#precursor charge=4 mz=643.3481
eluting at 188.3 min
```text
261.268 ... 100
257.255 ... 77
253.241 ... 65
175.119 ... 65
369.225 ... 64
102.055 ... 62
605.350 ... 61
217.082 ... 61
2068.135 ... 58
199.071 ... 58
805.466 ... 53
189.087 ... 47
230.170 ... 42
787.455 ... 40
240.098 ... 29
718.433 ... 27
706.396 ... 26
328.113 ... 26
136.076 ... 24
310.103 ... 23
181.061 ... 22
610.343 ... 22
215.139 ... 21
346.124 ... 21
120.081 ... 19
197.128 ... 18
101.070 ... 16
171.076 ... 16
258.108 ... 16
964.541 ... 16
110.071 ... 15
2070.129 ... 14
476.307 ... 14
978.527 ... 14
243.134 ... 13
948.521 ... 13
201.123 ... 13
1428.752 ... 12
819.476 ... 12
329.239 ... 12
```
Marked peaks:
| m/z | ion |
|---|---|
| 175.119 | y1+ |
| 217.082 | b2+ |
| 346.124 | b3+ |
| 199.071 | b2-H2O+ |
| 328.113 | b3-H2O+ |
| 102.055 | a1+ |
| 189.087 | a2+ |
| 101.070 | immonium Q |
| 230.170 | tag ion |
Peptide call: [Acetyl]-SSELEQLRQEAEQLK[TMT6plex]NQIR, 60%
Neutral mass: 2569.363 Da

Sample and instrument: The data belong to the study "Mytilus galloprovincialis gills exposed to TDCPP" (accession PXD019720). Sample organism: Mytilus galloprovincialis. Conditions of this sample: run type: fraction series; material: gills; mixed conditions: control, solvent control (acetone) and TDCPP 10 µg/L at 7 and 28 days; extract: high pH reversed-phase peptide fraction; fraction: fraction 5. Digested with trypsin. Tandem mass spectra were obtained on LTQ Orbitrap Elite.